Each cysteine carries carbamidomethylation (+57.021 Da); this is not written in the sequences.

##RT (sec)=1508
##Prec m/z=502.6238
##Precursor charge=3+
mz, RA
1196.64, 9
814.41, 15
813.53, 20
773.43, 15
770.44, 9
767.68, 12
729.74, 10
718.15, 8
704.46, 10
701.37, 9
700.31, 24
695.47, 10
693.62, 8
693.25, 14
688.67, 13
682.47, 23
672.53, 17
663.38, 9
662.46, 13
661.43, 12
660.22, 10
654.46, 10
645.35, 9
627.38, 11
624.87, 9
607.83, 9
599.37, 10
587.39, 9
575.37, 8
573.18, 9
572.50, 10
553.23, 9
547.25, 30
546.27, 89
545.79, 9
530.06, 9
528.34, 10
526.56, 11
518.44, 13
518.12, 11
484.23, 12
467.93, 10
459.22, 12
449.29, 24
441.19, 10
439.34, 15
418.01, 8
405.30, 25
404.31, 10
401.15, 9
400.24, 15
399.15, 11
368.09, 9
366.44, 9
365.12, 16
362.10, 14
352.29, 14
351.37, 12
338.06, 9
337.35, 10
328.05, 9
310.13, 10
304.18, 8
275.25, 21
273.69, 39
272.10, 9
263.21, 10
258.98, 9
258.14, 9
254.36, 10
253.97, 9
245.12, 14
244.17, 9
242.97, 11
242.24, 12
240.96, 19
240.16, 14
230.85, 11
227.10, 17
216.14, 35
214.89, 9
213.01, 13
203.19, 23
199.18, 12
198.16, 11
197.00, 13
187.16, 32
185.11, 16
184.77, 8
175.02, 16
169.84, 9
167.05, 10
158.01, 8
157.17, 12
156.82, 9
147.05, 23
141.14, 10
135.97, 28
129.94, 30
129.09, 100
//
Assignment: KLLEDTLFPSSKK
Reliability: 99%
PTMs: none | Precursor mass error: -0.3 ppm | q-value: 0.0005 | Organism: Homo sapiens | Observed mass: 1504.850 Da | Residues the ladder does not order: K1-L2, L3-E4
Peak assignments:
y1-18 129.09
y5 546.27
y5^2 273.69
y5 iso1 547.25
b6 700.31
y4 449.29
y1 147.05
y2 275.25
b7 813.53
y6 693.25
y3 362.10
b2 242.24
b4 484.23
y5-18 528.34
b5 599.37
b6 iso1 701.37

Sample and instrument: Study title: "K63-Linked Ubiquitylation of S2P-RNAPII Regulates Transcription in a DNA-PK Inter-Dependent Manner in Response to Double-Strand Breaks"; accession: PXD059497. The analysed material came from Homo sapiens. Recorded for this sample: strain: U2OS; material: cell lysate immunoprecipitate; treatment: neocarzinostatin; time: 2 h; antibody: S2P-RNAPII; extract: immunoprecipitation, on-bead digestion. The proteins were cleaved with trypsin. Precursors were fragmented using HCD; instrument: Orbitrap Fusion Lumos. Fragment m/z values are accurate only to about 0.5.